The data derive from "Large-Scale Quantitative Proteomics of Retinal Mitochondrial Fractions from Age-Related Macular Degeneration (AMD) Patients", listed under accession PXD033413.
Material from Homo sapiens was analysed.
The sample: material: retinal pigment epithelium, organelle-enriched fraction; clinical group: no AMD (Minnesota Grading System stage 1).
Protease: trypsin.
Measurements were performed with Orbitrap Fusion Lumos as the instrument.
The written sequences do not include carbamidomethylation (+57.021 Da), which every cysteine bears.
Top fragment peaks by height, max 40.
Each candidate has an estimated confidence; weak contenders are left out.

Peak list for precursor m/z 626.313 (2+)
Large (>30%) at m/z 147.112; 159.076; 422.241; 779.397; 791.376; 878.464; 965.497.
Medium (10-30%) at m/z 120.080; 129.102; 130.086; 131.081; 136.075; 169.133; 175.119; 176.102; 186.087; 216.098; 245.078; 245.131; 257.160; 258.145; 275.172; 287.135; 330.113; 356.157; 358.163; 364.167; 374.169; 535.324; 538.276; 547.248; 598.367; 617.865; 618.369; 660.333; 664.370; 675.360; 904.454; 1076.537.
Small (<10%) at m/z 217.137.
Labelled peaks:
* 120.080 = imm F
* 129.102 = y1-H2O
* 130.086 = y1-NH3
* 131.081 = a2
* 147.112 = y1
* 159.076 = b2
* 186.087 = internal GQ
* 216.098 = internal QS
* 245.078 = internal DE
* 257.160 = y2-H2O
* 258.145 = y2-NH3
* 275.172 = y2
* 287.135 = b3
* 356.157 = b4-H2O
* 358.163 = internal DEL
* 374.169 = b4
* 422.241 = y3
* 535.324 = y4
* 538.276 = y9-H2O^2+
* 664.370 = y5
* 779.397 = y6
* 878.464 = y7
* 965.497 = y8
* 1076.537 = y9-NH3
Likeliest peptide: TGQSVDELFQK (0.99)
Modified residues: none; Share of listed intensity explained: 74%; Bonds covered: 9 of 10; Protein match: Ras-related protein Rab-24 (RAB24, Q969Q5); Residues: 157-167; Measured neutral mass: 1250.611 Da